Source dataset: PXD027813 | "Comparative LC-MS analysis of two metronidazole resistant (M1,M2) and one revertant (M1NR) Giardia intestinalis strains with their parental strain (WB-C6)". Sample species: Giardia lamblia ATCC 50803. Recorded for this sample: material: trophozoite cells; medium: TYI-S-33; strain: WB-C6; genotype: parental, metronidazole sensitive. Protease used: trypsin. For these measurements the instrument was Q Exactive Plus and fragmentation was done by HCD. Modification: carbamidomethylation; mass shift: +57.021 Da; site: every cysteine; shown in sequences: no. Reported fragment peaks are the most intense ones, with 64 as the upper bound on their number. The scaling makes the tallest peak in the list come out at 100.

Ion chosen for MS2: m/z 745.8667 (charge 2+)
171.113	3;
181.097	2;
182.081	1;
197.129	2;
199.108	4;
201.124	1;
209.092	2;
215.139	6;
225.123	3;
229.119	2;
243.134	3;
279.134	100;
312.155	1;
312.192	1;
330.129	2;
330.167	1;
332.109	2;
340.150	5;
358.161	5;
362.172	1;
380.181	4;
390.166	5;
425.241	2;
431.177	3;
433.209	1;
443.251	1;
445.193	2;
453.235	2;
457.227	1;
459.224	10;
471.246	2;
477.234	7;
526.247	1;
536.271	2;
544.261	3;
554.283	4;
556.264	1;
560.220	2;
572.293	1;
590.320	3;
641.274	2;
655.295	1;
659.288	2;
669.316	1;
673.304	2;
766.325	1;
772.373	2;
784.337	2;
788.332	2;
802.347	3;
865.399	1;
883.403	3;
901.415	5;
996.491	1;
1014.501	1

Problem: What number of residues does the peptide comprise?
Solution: 13 amino acid residues.

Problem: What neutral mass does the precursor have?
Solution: The value is 1489.719 Da, the product of (m/z − 1.00728) and 2.

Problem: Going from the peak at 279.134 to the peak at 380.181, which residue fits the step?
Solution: Gap 101.047: threonine (T), residue mass 101.048.

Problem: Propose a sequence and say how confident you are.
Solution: ELDLTDDVLPTPY
Confidence: confident, 99%

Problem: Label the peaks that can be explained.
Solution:
y1: 182.081
y2: 279.134
y3: 380.181
y4: 477.234
y5: 590.320
b2: 243.134
b3: 358.161
b4: 471.246
b5: 572.293
b7: 802.347
b8: 901.415
b9: 1014.501
y3-H2O: 362.172
y4-H2O: 459.224
b2-H2O: 225.123
b3-H2O: 340.150
b4-H2O: 453.235
b5-H2O: 554.283
b6-H2O: 669.316
b7-H2O: 784.337
b8-H2O: 883.403
b9-H2O: 996.491
a2: 215.139
a3: 330.167
a4: 443.251
int. PT-CO: 171.113
int. PT-H2O: 181.097
int. PT: 199.108
int. LD-CO: 201.124
int. LD: 229.119
int. LPT: 312.192
int. DDV: 330.129
int. TDD: 332.109
int. DVLP: 425.241
int. TDDV: 431.177
int. DLTD: 445.193